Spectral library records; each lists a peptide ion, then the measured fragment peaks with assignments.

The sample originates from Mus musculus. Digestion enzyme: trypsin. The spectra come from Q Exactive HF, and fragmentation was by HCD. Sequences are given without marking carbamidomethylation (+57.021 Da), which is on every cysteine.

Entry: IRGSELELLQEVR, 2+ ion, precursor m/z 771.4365
```text
101.071;13 = imm. Q
102.055;18 = imm. E
110.071;24
113.060;10
115.086;13
116.070;10
120.081;27
129.102;77
130.086;17
136.076;11
143.070;22
147.112;14
155.081;9
158.092;13 = y1-NH3
159.091;12
173.128;28
175.119;100 = y1
183.149;11
185.080;15
201.123;28
211.145;12
213.087;20
215.139;30
239.095;13
240.134;10
243.133;13
253.166;33 = b2-NH3
257.160;17 = y2-NH3
269.125;11
270.109;17
270.192;12 = b2
274.187;72 = y2
287.135;17
288.203;20
398.166;33
475.224;20
497.231;10
588.308;12
615.581;13
622.839;15
634.638;12
640.524;14
644.375;12 = y5
652.836;12
664.970;9
689.349;49
694.783;15
706.380;15 = y12-NH3++
716.057;11
757.448;20 = y6
762.430;12 = parent-H2O++
785.409;33 = b7
802.443;35
886.509;15 = y7
898.503;16 = b8
901.506;15
999.570;22 = y8
1011.580;15 = b9
1086.579;14
1087.597;11
1240.667;25
1268.680;27 = b11
1272.685;38 = y11
1273.668;14
```
Assignment confidence: high, 99%

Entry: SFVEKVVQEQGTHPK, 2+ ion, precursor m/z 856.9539
```text
101.071;9 = imm. Q
110.071;82 = imm. H
115.086;6
129.065;7
129.102;100 = y1-H2O
130.086;9 = y1-NH3
136.075;9
147.112;20 = y1
166.061;8
173.127;9
175.118;48
183.148;8
201.122;13
207.112;74 = a2
226.154;11 = y2-H2O
228.133;7
229.117;12
230.113;11
235.107;85 = b2
239.113;7
240.134;65
244.165;46 = y2
253.092;10
255.145;28
258.144;22
266.123;12
267.114;13
272.171;7
301.150;9
301.185;11
334.176;39 = b3
342.178;12
357.212;14 = internal VEK
359.203;20
381.223;14 = y3
384.188;7
416.261;10
463.218;12 = b4
539.283;7 = y5
672.371;9 = b6-H2O
690.380;24 = b6
722.694;22
729.423;9
734.338;9
752.368;10
777.347;7
780.350;7
792.410;51
796.385;13 = y7
826.388;8
861.043;7
890.422;14
973.480;20
1023.519;30 = y9
1042.054;8
1110.540;20
1122.577;28 = y10
1211.583;16
1212.601;8
1250.673;10 = y11
1312.625;12
1379.696;8
1383.695;7
1754.524;10
```
Assignment confidence: high, 99%

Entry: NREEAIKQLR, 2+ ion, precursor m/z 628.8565
```text
101.071;15 = imm. Q
110.072;27
112.087;10 = imm. R-NH3
113.072;6
115.087;14
116.071;6
129.103;77
130.086;9
138.067;7
147.114;9
158.093;17 = y1-NH3
169.385;6
175.119;87 = y1
195.088;6
212.104;11
224.224;7
225.043;8
237.098;10
239.116;6
240.134;7
241.094;13
249.096;6
254.125;39 = b2-NH3
266.126;9
271.152;18 = b2
271.178;8 = y2-NH3
288.203;11 = y2
332.195;9
372.201;8 = a3
383.168;7 = b3-NH3
416.263;8 = y3
476.256;9 = b8-H2O++
476.749;10 = b8-NH3++
485.263;11 = b8++
501.233;8
512.211;8 = b4-NH3
527.329;6 = y4-NH3
529.241;10 = b4
541.807;7 = b9++
544.357;15 = y4
563.324;13 = y9-NH3++
568.311;7
590.333;7
600.277;12 = b5
611.339;16
611.831;29
619.854;7 = parent-H2O++
620.345;100 = parent-NH3++
657.444;10 = y5
670.966;9
685.363;15 = a6
713.363;23 = b6
728.477;26 = y6
729.489;7
730.384;9
841.449;15 = b7
857.520;21 = y7
968.547;6 = y8-H2O
969.530;14 = b8
986.565;36 = y8
1030.536;8
1054.589;18
1082.592;7 = b9
1100.591;7
```
Assignment confidence: high, 99%